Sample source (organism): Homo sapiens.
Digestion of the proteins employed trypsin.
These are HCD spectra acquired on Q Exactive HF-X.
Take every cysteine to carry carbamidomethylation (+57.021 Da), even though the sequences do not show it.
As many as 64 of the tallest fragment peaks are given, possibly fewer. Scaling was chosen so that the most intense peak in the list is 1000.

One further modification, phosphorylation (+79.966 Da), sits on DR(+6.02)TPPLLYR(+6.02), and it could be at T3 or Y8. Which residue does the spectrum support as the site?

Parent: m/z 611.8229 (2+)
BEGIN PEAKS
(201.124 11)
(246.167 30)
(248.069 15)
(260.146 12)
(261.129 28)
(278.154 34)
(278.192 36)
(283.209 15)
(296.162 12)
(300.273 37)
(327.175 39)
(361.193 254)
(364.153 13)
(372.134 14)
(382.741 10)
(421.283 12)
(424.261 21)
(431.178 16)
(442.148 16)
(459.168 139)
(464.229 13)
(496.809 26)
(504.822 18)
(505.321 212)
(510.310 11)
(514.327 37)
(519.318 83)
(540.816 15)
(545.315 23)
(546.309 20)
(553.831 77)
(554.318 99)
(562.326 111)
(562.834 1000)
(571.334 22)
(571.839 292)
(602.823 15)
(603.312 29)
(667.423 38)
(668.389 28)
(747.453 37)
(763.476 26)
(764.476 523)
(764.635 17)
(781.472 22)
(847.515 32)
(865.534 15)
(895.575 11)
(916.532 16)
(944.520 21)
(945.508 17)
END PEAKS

T3 carries the modification: DR(+6.02)T(+79.97)PPLLYR(+6.02). Placement on T3 fits b3 at 459.168, y5 at 667.423 and y6 at 764.476; placement on Y8 does not.

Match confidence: very strong
Identified fragments:
- b2-H2O, 260.146
- b2-NH3, 261.129
- b2, 278.154
- y2-NH3, 327.175
- b3-H3PO4, 361.193
- y6++, 382.741
- internal PPLL, 421.283
- y7-H3PO4++, 424.261
- a3, 431.178
- b3-NH3, 442.148
- b3, 459.168
- y8-H3PO4++, 505.321
- precursor-H3PO4++, 562.834
- precursor-H2O++, 602.823
- precursor-NH3++, 603.312
- y5, 667.423
- y6-NH3, 747.453
- y6, 764.476
- b7-H3PO4, 781.472
- y7-H3PO4, 847.515
- b8-H3PO4, 944.520